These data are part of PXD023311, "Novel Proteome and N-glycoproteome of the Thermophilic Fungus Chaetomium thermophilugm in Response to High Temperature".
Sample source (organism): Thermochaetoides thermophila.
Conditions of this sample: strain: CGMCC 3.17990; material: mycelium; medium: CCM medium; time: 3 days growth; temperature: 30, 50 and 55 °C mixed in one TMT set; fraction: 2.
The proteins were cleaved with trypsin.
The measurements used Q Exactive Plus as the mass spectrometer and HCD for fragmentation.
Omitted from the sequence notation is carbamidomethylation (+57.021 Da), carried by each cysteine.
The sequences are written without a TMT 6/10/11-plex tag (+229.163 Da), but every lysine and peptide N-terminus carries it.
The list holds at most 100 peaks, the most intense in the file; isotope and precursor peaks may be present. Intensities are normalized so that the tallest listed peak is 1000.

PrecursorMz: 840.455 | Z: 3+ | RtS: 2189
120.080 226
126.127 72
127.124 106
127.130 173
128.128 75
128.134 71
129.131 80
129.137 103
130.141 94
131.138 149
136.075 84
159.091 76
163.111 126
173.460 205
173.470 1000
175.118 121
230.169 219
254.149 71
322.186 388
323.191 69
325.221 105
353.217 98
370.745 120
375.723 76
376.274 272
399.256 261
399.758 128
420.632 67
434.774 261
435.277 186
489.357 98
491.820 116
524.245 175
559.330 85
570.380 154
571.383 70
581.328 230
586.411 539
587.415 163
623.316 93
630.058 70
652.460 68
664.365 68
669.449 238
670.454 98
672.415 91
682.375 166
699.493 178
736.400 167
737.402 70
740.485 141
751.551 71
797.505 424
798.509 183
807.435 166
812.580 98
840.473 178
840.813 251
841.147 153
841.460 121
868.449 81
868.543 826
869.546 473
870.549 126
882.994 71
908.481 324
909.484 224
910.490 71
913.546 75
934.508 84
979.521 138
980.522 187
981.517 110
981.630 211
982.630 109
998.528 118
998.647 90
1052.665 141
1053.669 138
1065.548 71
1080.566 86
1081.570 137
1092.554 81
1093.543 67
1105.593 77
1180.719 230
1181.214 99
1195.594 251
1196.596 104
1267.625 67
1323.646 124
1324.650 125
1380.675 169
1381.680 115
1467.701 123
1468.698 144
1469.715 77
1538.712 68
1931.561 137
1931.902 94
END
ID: LNLVAGALASGGADTATALVSDFR
ID confidence: confident
Modified residues: only the fixed ones
Calculated mass: 2518.3594 Da
From protein: Oligopeptide transporter protein (CTHT_0074600, G0SI59)
Taxon: Chaetomium thermophilum
Neutral mass: 2518.343 Da
Fragment ions: {"120.080": "imm F", "126.127": "reporter ion", "127.124": "reporter ion", "127.130": "reporter ion", "128.128": "reporter ion", "128.134": "reporter ion", "129.131": "reporter ion", "129.137": "reporter ion", "130.141": "reporter ion", "131.138": "reporter ion", "175.118": "y1", "230.169": "tag ion", "322.186": "y2", "323.191": "y2 isotope", "524.245": "y4", "570.380": "b3", "571.383": "b3 isotope", "623.316": "y5", "669.449": "b4", "670.454": "b4 isotope", "736.400": "y6", "737.402": "y6 isotope", "740.485": "b5", "797.505": "b6", "798.509": "b6 isotope", "807.435": "y7", "868.543": "b7", "869.546": "b7 isotope", "870.549": "b7 2nd isotope", "908.481": "y8", "909.484": "y8 isotope", "910.490": "y8 2nd isotope", "979.521": "y9", "981.630": "b8", "982.630": "b8 isotope", "1052.665": "b9", "1053.669": "b9 isotope", "1080.566": "y10", "1195.594": "y11", "1196.596": "y11 isotope", "1323.646": "y13", "1324.650": "y13 isotope", "1380.675": "y14", "1381.680": "y14 isotope", "1467.701": "y15", "1468.698": "y15 isotope"}